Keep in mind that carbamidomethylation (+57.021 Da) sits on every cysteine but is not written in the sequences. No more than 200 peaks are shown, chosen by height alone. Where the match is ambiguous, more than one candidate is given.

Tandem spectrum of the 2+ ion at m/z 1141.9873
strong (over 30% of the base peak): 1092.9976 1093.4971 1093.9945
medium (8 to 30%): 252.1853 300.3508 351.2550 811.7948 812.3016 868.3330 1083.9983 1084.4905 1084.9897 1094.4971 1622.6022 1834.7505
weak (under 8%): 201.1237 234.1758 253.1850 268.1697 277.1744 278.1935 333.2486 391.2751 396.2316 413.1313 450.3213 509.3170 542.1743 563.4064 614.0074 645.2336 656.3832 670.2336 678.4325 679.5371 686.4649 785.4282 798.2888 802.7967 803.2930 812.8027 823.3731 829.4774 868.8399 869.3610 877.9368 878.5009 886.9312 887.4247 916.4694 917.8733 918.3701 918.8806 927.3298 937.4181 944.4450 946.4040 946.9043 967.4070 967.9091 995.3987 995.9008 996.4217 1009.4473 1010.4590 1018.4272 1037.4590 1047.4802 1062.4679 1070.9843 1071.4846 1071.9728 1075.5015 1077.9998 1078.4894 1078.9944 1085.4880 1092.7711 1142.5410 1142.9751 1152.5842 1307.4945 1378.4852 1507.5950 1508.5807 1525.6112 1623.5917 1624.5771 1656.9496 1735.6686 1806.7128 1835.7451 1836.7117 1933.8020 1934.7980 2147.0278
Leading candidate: S[Phospho]GEDEQQEQT[Phospho]IAEDLVVTK[Label:2H(4)] (fairly high, 90%)
Modifications: phosphorylation on S1, phosphorylation on T10 and a SILAC label on K19
Chemical formula: C87H141[2H]4N23O44P2
Explained intensity: 50%
Backbone bonds with an ion: 5 of 18
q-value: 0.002
Protein: Proliferation-associated protein 2G4 (PA2G4, Q9UQ80)
Precursor neutral mass: 2281.960 Da
Assignments:
y2: 252.19
y3: 351.26
y4: 450.32
y5: 563.41
y6: 678.43
y2-18: 234.18
y16-98^2: 916.47
b15-98: 1735.67
b16-98: 1834.75
b17-98: 1933.80
p-98^2: 1093.00
int(VT): 201.12
p-98^2+i: 1093.50
p-98^2+2i: 1093.99
p-98^2+3i: 1094.50
b16-98+i: 1835.75
b17-98+i: 1934.80

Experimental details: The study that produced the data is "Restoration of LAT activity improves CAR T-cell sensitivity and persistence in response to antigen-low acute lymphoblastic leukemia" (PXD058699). The analysed material came from Homo sapiens. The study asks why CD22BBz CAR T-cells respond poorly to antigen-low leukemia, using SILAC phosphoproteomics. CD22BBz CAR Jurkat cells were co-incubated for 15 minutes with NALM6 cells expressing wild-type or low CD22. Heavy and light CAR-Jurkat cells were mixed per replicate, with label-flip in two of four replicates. The sample: strain: Jurkat (CD22BBz CAR clone) co-incubated with NALM6; material: cells; time: 15 min co-incubation; extract: phosphopeptides (TiO2 and Fe-NTA enrichment); fraction: high pH fraction 6. Digestion of the proteins employed trypsin. Peptides were fragmented with HCD and the spectra were recorded on Q Exactive HF-X.